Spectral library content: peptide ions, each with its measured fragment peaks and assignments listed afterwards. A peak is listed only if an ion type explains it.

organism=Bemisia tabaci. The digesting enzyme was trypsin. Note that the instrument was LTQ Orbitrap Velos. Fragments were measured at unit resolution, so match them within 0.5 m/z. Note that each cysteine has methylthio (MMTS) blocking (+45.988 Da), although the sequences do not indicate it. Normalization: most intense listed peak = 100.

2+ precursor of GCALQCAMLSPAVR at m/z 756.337
442.41	65	y4
443.33	5	y4 M+1
519.19	3	b5
529.24	100	y5
530.18	9	y5 M+1
561.33	3	y10²⁺
617.79	3	y11²⁺
625.46	9	y6-NH3
642.41	37	y6
643.39	13	y6 M+1
668.27	6	b6
722.23	4	b7-NH3
747.48	20	precursor-H2O²⁺
773.40	25	y7
774.38	5	y7 M+1
844.52	16	y8
852.14	5	b8-H2O
870.29	20	b8
871.23	4	b8 M+1
965.27	6	b9-H2O
983.30	67	b9
984.28	17	b9 M+1
993.39	26	y9
994.33	8	y9 M+1
1052.26	13	b10-H2O
1070.18	50	b10
1071.27	17	b10 M+1
1121.38	12	y10
1122.36	4	y10 M+1
1337.44	6	b13
1338.49	4	b13 M+1
Estimated confidence: 99%